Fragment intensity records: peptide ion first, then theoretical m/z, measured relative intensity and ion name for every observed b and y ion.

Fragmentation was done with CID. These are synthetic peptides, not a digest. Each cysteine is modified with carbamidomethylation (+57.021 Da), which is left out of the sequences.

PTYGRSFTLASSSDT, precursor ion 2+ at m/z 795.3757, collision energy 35
322.12	10	y3
409.16	30	y4
496.19	70	y5
512.27	30	b9^2+
547.79	60	b10^2+
567.23	90	y6
575.29	40	b5
591.30	90	b11^2+
634.82	40	b12^2+
662.33	80	b6
678.33	50	b13^2+
680.31	370	y7
696.33	140	y13^2+
735.85	999	b14^2+
781.36	60	y8
809.39	100	b7
910.44	90	b8
1015.46	20	y10
1023.53	290	b9
1094.56	440	b10
1171.56	10	y11
1181.59	120	b11
1228.58	50	y12
1268.63	40	b12
1355.66	10	b13
1391.64	40	y13

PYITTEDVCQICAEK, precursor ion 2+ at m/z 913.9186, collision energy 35
261.12	96	b2
276.16	48	y2
347.19	132	y3
374.21	265	b3
454.70	36	y7^2+
475.26	217	b4
504.24	24	y8^2+
507.22	722	y4
561.75	48	y9^2+
576.30	72	b5
620.31	313	y5
626.27	36	y10^2+
676.79	36	y11^2+
705.35	217	b6
727.32	84	y12^2+
748.37	385	y6
783.86	169	y13^2+
820.37	530	b7
865.39	132	y14^2+
908.40	229	y7
919.44	60	b8
1007.46	385	y8
1079.47	120	b9
1122.49	999	y9
1207.53	156	b10
1251.53	795	y10
1320.61	481	b11
1352.58	638	y11
1453.63	927	y12
1480.64	156	b12
1551.68	96	b13
1566.71	277	y13
1680.72	217	b14

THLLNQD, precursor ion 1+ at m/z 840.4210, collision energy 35
239.11	80	b2
262.10	50	y2
352.20	819	b3
376.15	100	y3
465.28	470	b4
489.23	80	y4
579.32	649	b5
602.31	509	y5
707.38	999	b6
739.37	40	y6

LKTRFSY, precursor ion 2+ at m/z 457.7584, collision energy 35
182.08	80	y1
242.19	190	b2
269.11	30	y2
343.23	30	b3
367.22	190	b6^2+
401.22	310	y6^2+
416.18	10	y3
499.34	30	b4
572.28	60	y4
646.40	30	b5
673.33	999	y5
733.44	80	b6
801.43	40	y6

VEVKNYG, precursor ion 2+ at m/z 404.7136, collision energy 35
229.12	539	b2
239.10	20	y2
328.19	70	b3
353.15	130	y3
367.20	100	b6^2+
481.24	150	y4
570.32	30	b5
580.31	999	y5
709.35	90	y6
733.39	20	b6

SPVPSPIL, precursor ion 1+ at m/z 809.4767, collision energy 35
284.16	20	b3
342.24	280	y3
381.21	10	b4
429.27	30	y4
468.25	60	b5
526.32	999	y5
625.39	110	y6
678.38	190	b7

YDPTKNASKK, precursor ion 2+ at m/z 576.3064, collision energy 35
279.10	40	b2
437.26	999	y8^2+
494.77	50	y9^2+
547.32	40	y5
675.41	30	y6
776.46	20	y7
790.37	10	b7
873.52	100	y8
877.41	10	b8
1005.50	60	b9

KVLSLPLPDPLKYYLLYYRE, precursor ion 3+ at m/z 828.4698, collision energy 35
315.65	20	y4^2+
341.25	30	b3
424.78	60	b8^2+
428.29	30	b4
467.22	50	y3
482.30	10	b9^2+
541.37	190	b5
587.37	10	b11^2+
630.29	190	y4
638.42	80	b6
651.41	80	b12^2+
655.84	160	y9^2+
712.38	40	y10^2+
732.94	80	b13^2+
743.37	210	y5
751.51	90	b7
760.91	909	y11^2+
814.48	100	b14^2+
848.56	10	b8
856.46	130	y6
866.95	170	y13^2+
871.02	130	b15^2+
923.49	10	y14^2+
927.56	170	b16^2+
963.59	350	b9
972.02	999	y15^2+
1009.09	80	b17^2+
1019.52	150	y7
1028.56	100	y16^2+
1072.08	300	y17^2+
1090.62	40	b18^2+
1128.62	589	y18^2+
1168.67	10	b19^2+
1173.72	70	b11
1178.15	430	y19^2+
1182.58	160	y8
1301.82	20	b12
1310.68	20	y9
1520.81	20	y11

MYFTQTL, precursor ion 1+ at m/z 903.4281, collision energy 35
295.11	60	b2
361.21	60	y3
442.18	150	b3
462.26	110	y4
543.23	220	b4
609.32	180	y5
671.29	749	b5
772.39	999	y6

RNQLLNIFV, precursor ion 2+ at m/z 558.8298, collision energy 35
265.15	340	y2
370.21	20	b6^2+
378.24	40	y3
399.21	10	b3
426.76	350	b7^2+
492.28	400	y4
500.29	999	b8^2+
512.29	40	b4
605.37	20	y5
625.38	110	b5
718.45	10	y6
739.42	90	b6
852.51	659	b7
999.57	30	b8